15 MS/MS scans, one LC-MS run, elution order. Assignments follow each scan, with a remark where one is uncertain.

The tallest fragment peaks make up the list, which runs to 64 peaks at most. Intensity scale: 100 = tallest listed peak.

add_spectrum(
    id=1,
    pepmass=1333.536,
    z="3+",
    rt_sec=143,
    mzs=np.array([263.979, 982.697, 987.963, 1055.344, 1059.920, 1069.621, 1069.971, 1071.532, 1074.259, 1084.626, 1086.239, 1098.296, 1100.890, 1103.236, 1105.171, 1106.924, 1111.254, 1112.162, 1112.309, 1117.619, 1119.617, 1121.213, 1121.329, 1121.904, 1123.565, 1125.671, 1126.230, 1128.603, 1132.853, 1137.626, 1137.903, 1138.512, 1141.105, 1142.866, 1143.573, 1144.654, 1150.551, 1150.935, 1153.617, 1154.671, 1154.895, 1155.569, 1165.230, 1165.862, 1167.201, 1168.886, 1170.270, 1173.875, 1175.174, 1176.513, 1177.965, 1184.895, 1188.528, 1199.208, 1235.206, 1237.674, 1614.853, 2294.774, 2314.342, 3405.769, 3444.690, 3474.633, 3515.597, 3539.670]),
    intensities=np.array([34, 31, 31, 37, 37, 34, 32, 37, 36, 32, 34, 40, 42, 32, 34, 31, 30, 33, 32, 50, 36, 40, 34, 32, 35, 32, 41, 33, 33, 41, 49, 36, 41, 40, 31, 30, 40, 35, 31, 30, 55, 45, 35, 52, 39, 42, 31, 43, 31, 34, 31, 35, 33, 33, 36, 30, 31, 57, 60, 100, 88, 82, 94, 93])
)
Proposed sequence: unassigned

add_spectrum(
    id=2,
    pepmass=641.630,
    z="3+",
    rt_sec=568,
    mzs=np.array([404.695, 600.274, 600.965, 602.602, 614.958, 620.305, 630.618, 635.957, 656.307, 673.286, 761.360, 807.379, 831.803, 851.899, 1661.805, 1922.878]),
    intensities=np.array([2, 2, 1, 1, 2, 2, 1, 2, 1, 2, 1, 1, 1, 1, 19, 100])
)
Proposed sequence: unknown

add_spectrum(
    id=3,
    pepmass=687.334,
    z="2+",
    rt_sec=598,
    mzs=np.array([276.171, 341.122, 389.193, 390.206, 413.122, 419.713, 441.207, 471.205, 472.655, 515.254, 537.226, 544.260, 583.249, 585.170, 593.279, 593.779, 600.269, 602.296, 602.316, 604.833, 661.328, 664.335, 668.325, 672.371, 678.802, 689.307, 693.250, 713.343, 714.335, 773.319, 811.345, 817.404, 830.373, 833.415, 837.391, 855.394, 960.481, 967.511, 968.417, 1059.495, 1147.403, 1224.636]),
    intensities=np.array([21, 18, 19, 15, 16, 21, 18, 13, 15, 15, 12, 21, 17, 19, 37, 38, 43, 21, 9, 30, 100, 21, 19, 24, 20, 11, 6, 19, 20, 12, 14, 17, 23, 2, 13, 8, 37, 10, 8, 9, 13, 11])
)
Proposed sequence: AVQDGELPSNSTR [toss-up]
Assigned peaks: 276.17 y2 | 583.25 b6-NH3 | 593.28 y11-H2O^2+ | 593.78 y11-NH3^2+ | 600.27 b6 | 602.30 y11^2+ | 661.33 y6 | 713.34 b7 | 960.48 y9

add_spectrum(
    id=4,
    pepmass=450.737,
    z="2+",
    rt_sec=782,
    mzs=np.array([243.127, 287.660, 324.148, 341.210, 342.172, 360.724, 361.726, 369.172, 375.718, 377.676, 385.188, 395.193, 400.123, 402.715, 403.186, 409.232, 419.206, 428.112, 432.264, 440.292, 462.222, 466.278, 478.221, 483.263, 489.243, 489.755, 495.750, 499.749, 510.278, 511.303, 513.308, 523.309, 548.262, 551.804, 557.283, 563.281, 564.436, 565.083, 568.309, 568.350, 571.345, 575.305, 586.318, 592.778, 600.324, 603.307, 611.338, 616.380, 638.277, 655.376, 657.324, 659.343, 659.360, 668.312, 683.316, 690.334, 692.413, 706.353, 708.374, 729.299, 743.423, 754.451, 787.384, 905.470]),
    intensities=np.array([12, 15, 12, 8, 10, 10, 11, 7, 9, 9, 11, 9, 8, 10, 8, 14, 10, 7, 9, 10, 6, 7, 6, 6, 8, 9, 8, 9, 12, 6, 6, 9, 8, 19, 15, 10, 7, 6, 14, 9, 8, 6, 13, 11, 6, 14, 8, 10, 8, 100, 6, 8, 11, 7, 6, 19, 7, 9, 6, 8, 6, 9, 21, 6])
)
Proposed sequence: no peptide assigned

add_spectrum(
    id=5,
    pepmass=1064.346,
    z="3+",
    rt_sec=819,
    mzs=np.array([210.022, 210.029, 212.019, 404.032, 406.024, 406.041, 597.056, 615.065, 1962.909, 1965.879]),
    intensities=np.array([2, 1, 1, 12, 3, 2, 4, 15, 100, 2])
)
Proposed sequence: not identified

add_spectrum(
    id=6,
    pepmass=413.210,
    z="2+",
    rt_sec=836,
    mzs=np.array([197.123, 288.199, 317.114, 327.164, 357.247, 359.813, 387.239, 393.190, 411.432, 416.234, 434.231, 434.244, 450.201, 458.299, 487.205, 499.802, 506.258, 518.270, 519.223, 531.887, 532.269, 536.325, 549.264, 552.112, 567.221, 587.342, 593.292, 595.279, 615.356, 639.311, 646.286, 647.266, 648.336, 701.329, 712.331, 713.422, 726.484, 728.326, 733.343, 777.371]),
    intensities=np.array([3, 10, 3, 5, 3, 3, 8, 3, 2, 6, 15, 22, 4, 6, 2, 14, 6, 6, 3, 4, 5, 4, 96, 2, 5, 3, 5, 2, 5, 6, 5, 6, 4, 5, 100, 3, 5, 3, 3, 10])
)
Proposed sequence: IYDVGMK [toss-up]
Assigned peaks: 416.23 y4-H2O | 434.24 y4 | 549.26 y5 | 712.33 y6

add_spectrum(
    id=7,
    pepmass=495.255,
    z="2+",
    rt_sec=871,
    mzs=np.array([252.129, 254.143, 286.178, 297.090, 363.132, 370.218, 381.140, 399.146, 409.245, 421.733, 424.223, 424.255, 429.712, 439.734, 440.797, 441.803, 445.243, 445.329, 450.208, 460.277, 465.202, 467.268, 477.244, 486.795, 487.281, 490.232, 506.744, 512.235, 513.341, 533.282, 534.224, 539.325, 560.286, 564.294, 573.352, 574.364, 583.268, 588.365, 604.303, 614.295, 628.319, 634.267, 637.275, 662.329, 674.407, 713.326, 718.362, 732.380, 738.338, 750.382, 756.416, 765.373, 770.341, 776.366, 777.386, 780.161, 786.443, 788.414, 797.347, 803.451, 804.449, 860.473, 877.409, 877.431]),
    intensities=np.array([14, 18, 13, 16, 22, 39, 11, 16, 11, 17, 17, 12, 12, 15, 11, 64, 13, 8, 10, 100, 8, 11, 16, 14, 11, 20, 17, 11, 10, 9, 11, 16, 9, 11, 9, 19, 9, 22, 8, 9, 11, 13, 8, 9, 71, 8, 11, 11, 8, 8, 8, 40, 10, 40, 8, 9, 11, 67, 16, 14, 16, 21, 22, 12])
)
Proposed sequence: none found

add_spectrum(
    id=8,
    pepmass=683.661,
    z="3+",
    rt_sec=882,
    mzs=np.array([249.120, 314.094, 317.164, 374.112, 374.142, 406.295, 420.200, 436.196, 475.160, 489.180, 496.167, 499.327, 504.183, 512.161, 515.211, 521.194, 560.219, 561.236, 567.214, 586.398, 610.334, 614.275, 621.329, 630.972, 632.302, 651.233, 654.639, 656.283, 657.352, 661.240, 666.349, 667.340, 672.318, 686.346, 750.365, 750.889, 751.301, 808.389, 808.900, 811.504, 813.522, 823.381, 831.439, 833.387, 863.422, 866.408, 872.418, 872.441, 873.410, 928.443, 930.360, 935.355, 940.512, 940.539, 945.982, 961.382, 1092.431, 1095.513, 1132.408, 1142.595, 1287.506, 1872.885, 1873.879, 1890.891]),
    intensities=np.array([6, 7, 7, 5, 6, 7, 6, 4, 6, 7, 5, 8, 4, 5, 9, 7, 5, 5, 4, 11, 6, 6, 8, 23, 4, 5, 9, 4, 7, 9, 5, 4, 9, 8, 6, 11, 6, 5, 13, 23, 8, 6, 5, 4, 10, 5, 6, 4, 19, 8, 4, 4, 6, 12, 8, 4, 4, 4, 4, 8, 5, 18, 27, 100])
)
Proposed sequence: SAFEDEEVDSEPQPITKK [very likely]
Modified residues: none
Elemental formula: C88H137N21O35
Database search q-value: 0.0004
Assigned peaks: 586.40 y5 | 621.33 y11^2+ | 630.97 y16^3+ | 661.24 b6-H2O | 811.50 y7 | 863.42 y15-H2O^2+ | 872.42 y15^2+ | 940.54 y8 | 1142.60 y10 | 1872.89 y16-H2O | 1873.88 y16-NH3 | 1890.89 y16

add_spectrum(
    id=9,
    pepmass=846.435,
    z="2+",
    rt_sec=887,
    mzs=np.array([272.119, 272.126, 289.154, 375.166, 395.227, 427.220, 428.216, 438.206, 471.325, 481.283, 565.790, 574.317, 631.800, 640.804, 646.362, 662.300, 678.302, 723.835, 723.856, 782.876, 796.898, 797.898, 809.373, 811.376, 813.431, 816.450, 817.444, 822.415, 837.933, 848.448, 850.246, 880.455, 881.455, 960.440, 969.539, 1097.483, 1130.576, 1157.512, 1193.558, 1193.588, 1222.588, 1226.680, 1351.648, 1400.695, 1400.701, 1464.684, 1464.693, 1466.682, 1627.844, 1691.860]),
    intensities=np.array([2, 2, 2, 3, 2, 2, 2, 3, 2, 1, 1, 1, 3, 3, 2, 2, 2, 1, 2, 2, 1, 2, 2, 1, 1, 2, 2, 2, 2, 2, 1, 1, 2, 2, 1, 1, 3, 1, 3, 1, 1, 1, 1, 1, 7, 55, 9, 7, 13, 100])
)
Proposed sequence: VKPSSPSELESLM(+15.99)GSK [very likely]
Modified residues: oxidation on M13
Elemental formula: C71H122N18O27S
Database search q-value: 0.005
Assigned peaks: 395.23 b4-NH3 | 438.21 y4 | 481.28 b5-H2O | 574.32 y6-CH4SO | 631.80 y12-H2O^2+ | 640.80 y12^2+ | 723.84 y14-H2O^2+ | 796.90 y15^2+ | 816.45 y8-CH4SO | 837.93 p-NH3^2+ | 880.46 y8 | 1193.56 y11 | 1400.70 y14-CH4SO | 1464.69 y14 | 1691.86 p

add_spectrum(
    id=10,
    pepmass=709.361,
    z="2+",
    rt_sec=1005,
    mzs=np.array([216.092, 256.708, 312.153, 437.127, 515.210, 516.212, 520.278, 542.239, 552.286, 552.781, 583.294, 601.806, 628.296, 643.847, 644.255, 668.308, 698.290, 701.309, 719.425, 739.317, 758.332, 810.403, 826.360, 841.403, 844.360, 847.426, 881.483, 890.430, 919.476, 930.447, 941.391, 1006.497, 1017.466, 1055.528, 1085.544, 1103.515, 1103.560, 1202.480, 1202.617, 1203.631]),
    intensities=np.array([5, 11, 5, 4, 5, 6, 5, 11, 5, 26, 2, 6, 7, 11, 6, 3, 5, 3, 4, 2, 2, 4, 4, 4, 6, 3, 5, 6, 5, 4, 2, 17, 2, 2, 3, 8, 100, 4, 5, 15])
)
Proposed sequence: TNVPSSDQIESLK [very likely]
Modified residues: none
Elemental formula: C59H100N16O24
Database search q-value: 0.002
From protein: Phosphatidate phosphatase PAH1-like isoform X1 (LOC107767088, A0AC58SQB9)
Protein positions: 638-650
Assigned peaks: 515.21 internal PSSDQ | 552.29 y10^2+ | 601.81 y11^2+ | 628.30 internal PSSDQI | 701.31 b7 | 919.48 y8 | 1006.50 y9 | 1085.54 y10-H2O | 1103.56 y10 | 1202.62 y11

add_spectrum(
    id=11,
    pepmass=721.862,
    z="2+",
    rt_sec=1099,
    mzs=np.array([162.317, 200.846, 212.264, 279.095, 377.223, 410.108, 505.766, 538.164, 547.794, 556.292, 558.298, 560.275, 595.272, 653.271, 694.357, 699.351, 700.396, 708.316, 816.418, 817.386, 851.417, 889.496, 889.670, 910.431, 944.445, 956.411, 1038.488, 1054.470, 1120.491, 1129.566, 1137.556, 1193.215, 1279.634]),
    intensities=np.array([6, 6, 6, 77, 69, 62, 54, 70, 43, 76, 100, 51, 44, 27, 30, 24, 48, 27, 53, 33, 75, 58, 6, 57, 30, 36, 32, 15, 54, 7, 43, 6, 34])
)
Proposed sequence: unknown

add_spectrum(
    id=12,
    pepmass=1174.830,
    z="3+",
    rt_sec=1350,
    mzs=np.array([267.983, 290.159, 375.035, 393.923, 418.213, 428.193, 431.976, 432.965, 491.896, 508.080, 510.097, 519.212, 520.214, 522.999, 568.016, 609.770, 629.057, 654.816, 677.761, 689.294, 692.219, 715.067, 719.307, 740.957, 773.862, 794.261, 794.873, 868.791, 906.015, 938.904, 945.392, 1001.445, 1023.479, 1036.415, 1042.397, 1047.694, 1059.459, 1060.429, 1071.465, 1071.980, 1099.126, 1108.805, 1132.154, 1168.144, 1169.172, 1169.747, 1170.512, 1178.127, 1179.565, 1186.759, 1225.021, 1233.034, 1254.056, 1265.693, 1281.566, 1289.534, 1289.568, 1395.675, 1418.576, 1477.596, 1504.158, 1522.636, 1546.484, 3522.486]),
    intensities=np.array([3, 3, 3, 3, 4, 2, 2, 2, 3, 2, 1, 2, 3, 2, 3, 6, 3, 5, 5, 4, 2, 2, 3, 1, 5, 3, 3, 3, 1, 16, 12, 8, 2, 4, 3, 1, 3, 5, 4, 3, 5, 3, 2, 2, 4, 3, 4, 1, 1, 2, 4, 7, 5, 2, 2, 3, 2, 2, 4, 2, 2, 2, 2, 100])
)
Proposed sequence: GAVSMNEDDVREDVEPEQASTGFNPEEADDNR [toss-up]
Assigned peaks: 428.19 b5-H2O | 519.21 y4 | 689.29 b7 | 719.31 y6 | 938.90 y17^2+ | 945.39 y8 | 1042.40 y9-NH3 | 1071.47 b20-NH3^2+ | 1099.13 y29^3+ | 1132.15 y30^3+ | 1169.17 p-NH3^3+ | 1289.57 b24^2+ | 1418.58 b13 | 1522.64 y14 | 3522.49 p

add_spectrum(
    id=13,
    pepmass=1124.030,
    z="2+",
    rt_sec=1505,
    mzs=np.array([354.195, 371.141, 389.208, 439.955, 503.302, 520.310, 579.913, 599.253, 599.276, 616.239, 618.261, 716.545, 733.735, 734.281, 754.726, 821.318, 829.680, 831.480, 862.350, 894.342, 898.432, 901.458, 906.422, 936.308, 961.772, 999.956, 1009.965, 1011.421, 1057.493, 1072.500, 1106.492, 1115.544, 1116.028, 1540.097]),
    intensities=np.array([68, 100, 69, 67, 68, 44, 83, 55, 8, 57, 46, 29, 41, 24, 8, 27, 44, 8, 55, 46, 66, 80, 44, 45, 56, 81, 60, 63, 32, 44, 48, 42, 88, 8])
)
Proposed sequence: not identified

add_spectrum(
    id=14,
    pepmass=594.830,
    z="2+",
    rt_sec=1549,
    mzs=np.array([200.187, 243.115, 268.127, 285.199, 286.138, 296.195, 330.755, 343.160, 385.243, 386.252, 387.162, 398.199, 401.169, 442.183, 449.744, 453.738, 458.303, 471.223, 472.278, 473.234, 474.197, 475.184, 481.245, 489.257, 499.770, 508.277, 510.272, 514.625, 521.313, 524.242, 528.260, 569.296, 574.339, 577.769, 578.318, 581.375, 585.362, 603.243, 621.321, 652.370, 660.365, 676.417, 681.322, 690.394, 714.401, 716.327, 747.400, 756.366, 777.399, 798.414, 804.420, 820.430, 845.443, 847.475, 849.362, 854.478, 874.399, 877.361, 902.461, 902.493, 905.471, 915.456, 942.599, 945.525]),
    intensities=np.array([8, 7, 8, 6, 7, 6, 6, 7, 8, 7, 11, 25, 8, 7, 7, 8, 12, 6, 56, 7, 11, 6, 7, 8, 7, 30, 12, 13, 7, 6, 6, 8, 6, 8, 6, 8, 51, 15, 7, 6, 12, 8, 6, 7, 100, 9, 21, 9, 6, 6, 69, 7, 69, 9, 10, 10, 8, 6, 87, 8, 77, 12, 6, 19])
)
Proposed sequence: GIITGSSDGLLR [very likely]
Modified residues: none
Elemental formula: C50H89N15O18
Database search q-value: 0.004
Assigned peaks: 385.24 b4 | 458.30 y4 | 660.37 y6 | 747.40 y7 | 804.42 y8 | 905.47 y9
Probably co-isolated: GDLGMEIPVEK (2+), giving 286.14 b3 | 343.16 b4 | 472.28 y4 | 474.20 b5 | 585.36 y5 | 603.24 b6 | 714.40 y6 | 716.33 b7 | 845.44 y7 | 902.46 y8

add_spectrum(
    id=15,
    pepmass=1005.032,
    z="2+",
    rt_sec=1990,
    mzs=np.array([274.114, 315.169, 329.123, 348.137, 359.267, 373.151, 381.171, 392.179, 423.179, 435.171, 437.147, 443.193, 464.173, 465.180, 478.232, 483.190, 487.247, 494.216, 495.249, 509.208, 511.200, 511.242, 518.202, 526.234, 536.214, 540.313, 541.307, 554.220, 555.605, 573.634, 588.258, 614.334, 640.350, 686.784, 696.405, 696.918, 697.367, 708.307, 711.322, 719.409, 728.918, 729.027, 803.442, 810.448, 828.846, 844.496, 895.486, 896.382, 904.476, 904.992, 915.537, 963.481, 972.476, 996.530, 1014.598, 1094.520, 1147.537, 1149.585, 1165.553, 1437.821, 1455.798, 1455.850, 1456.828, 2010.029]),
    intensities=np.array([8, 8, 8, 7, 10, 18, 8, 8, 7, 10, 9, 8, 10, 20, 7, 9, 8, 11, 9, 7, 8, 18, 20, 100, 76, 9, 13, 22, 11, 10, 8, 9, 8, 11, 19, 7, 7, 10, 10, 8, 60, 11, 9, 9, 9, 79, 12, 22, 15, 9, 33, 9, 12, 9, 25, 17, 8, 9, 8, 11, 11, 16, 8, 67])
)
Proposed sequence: MATSYPSGTVVAPM(+15.99)AGLLVK [very likely]
Modified residues: oxidation on M14
Elemental formula: C89H149N21O27S2
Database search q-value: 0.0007
Assigned peaks: 359.27 y3 | 373.15 b4-H2O | 526.23 a5 | 536.21 b5-H2O | 554.22 b5 | 719.41 y15-H2O^2+ | 844.50 y8 | 895.49 y18-NH3^2+ | 896.38 b9 | 915.54 y9 | 996.53 p-NH3^2+ | 1014.60 y10 | 1094.52 b11 | 1147.54 b12-H2O | 1165.55 b12 | 1437.82 y15-H2O | 1455.80 y15

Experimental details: The sample is from Nicotiana benthamiana. Cleaved with trypsin.